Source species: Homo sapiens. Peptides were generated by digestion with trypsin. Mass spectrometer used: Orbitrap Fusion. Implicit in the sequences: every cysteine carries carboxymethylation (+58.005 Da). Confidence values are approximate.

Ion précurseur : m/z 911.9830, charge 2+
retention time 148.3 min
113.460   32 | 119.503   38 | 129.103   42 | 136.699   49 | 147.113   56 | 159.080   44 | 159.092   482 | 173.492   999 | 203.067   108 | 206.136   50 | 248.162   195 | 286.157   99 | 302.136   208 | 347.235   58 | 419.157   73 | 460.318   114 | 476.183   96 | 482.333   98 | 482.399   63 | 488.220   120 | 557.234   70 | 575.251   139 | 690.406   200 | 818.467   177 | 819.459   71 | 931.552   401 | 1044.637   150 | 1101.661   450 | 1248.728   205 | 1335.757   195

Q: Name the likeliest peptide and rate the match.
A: SDVWSFGILQTELVTK
Probability correct: 99%

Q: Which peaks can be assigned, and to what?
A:
129.103	y1-H2O
147.113	y1
159.092	W immonium
203.067	b2
248.162	y2
286.157	internal-VW
302.136	b3
347.235	y3
460.318	y4
488.220	b4
557.234	b5-H2O
575.251	b5
690.406	y6
818.467	y7
931.552	y8
1044.637	y9
1101.661	y10
1248.728	y11
1335.757	y12

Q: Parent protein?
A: Tyrosine-protein kinase Yes (YES1, P07947), residues 453 to 468.